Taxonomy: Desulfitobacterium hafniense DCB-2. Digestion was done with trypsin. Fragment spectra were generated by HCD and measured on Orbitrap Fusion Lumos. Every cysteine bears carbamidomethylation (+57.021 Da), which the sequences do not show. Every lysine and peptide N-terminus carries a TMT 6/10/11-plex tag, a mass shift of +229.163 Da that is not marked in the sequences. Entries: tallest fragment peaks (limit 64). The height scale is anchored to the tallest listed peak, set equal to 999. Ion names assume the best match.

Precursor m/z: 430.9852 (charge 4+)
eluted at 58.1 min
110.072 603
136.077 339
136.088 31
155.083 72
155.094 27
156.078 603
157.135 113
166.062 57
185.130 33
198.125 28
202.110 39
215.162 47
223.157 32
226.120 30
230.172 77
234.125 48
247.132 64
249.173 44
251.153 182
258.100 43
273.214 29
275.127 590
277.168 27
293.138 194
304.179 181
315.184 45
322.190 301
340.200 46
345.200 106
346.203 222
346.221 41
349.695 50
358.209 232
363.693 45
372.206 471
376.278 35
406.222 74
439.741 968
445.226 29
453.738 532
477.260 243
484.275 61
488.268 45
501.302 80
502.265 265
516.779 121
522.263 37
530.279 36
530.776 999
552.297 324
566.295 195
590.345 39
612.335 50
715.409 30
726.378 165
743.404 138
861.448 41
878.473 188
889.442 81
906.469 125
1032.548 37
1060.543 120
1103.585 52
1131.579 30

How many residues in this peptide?
Peptide length = 13 residues.

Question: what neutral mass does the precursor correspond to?
Take the m/z, subtract 1.00728, multiply what remains by 4, and you get 1719.912 Da.

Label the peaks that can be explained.
y1 = 156.08; y2 = 293.14; y3 = 406.22; y3 3+ = 136.08; y4 = 477.26; y5 = 590.35; b2 = 501.30; b2 2+ = 251.15; b3 2+ = 315.18; b4 = 743.40; b4 2+ = 372.21; b5 = 906.47; b5 2+ = 453.74; b6 2+ = 502.27; b7 = 1060.54; b7 2+ = 530.78; b8 = 1131.58; b8 2+ = 566.30; y2-H2O = 275.13; b2-NH3 = 484.28; b3-NH3 = 612.34; b4-NH3 = 726.38; b4-NH3 2+ = 363.69; b5-NH3 = 889.44; b5-NH3 2+ = 445.23; b7-NH3 2+ = 522.26; a4 = 715.41; a5 = 878.47; a7 = 1032.55; a8 = 1103.59; internal PG = 155.08; internal AI-CO = 157.14; internal AI = 185.13; internal PGA = 226.12; internal AIH = 322.19; H immonium = 110.07; whole tag = 230.17

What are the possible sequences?
RDQNYPGAIAIHH
Estimated confidence: 99%

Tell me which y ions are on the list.
y1, y2, y3, y4 and y5.

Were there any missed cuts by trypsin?
The number of missed sites is 1: after R1.

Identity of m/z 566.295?
The peak at m/z 566.295 belongs to b8 2+, i.e. the first 8 residues (RDQNYPGA), charge 2+.